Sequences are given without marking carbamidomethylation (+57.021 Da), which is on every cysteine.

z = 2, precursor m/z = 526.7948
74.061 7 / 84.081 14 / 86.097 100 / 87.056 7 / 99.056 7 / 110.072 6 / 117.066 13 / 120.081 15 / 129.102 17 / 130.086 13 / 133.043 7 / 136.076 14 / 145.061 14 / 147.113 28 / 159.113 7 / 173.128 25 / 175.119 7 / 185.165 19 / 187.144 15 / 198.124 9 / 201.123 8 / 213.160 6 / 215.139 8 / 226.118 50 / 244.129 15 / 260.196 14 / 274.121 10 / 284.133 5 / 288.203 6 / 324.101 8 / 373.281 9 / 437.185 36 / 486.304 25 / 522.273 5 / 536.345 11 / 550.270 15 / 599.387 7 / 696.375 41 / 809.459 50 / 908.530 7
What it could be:
#1 GSVLCYLIK, probability 99%
Modifications: only the fixed ones; Chemical formula: C48H81N11O13S; Calculated mass: 1051.5736 Da; Error: +1.4 ppm; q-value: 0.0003; Neutral mass: 1051.575 Da; Order not shown by the fragments: G1-S2
Explained peaks: 147.113 (y1 +K) | 260.196 (y2 +I) | 373.281 (y3 +L) | 536.345 (y4 +Y) | 696.375 (y5 +C) | 809.459 (y6 +L) | 908.530 (y7 +V) | 145.061 (b2 +GS) | 244.129 (b3 +V) | 129.102 (y1-H2O) | 130.086 (y1-NH3) | 226.118 (b3-H2O) | 117.066 (a2) | 185.165 (internal VL-CO) | 213.160 (internal VL) | 274.121 (internal LC) | 324.101 (internal CY) | 437.185 (internal LCY) | 550.270 (internal LCYL) | 84.081 (imm(K-NH3)) | 86.097 (imm(L/I)) | 133.043 (imm(C(cam))) | 136.076 (imm(Y))

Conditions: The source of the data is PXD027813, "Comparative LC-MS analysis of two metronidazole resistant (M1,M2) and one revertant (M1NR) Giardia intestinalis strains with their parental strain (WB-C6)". Source species: Giardia lamblia ATCC 50803. Experimental condition: material: trophozoite cells; medium: TYI-S-33; strain: WB-C6; genotype: parental, metronidazole sensitive. Proteolytic enzyme: trypsin. Measured on Q Exactive Plus (HCD).